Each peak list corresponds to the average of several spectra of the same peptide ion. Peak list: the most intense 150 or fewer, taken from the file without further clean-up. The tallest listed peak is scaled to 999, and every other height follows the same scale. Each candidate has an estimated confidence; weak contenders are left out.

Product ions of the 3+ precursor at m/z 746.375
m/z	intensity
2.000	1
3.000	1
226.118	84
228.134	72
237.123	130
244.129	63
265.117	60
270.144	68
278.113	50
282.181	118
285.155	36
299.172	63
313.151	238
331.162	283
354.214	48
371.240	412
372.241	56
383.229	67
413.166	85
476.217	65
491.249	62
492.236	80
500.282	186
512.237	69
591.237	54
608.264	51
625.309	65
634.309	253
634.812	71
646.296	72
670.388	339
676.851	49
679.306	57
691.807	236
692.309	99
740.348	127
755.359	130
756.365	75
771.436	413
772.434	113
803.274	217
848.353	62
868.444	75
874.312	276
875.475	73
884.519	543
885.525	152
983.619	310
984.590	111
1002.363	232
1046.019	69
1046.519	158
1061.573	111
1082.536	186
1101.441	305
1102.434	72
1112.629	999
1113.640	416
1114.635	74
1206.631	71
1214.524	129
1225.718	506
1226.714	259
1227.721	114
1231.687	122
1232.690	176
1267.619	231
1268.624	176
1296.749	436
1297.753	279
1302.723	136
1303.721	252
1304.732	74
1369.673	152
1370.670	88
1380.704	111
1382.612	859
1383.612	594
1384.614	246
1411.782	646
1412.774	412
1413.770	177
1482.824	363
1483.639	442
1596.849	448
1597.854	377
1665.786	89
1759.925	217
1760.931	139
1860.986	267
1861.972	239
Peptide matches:
#1 M[+15.9949]TQTYNADAIEVLTGLEPVR (prob. 0.99)
PTMs: oxidation on M1 | Theoretical neutral mass: 2236.1045 Da | Explained intensity: 53% | Backbone bonds with an ion: 13 of 19 | Protein: DNA topoisomerase 4 subunit B (parE, P20083) | Location: 1-20 | Residues whose order the peaks leave open: M1-Q3, E11-V12, G15-L16, P18-R20
Labelled peaks:
237.123 int. TY-28
265.117 int. TY
278.113 int. YN
313.151 b3-64
331.162 int. TQT
354.214 y3-17
371.240 y3
372.241 y3 iso1
500.282 y4
670.388 y6
771.436 y7
772.434 y7 iso1
884.519 y8
885.525 y8 iso1
1112.629 y10
1113.640 y10 iso1
1114.635 y10 iso2
1225.718 y11
1226.714 y11 iso1
1227.721 y11 iso2
1296.749 y12
1297.753 y12 iso1
1411.782 y13
1412.774 y13 iso1
1413.770 y13 iso2
1482.824 y14
1596.849 y15
1597.854 y15 iso1
1759.925 y16
1760.931 y16 iso1
1860.986 y17
1861.972 y17 iso1

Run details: The sample was obtained from Escherichia coli. Acquired with HCD fragmentation.